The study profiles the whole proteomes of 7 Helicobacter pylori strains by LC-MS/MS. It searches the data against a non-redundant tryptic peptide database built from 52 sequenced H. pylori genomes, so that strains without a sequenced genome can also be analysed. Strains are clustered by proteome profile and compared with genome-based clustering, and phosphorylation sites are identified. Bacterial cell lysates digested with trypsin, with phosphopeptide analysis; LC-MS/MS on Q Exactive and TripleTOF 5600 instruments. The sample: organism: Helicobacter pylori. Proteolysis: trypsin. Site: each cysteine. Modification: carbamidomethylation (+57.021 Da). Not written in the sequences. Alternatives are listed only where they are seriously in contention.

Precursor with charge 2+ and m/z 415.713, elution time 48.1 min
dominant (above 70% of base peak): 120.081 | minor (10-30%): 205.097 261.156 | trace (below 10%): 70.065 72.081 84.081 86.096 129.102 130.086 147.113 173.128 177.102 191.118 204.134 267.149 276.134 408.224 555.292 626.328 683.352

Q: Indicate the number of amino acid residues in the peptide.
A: Its length is 8 residues.

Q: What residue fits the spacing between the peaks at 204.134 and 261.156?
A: A residue mass of 57.021, that of glycine (G), matches the observed gap of 57.022.

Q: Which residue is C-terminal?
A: Lysine (K)

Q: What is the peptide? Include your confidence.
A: FGAFFGGK (99%)

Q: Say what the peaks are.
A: immonium K-17 84.081; immonium F 120.081; y1-18 129.102; y1-17 130.086; y1 147.113; a2 177.102; y2 204.134; b2 205.097; y3 261.156; b3 276.134; y4 408.224; y5 555.292; y6 626.328; y7 683.352

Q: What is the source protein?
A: Glycerol-3-phosphate dehydrogenase [NAD(P)+] (gpsA, O25614, Helicobacter pylori), residues 211 to 218.

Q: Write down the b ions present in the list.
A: b2 and b3.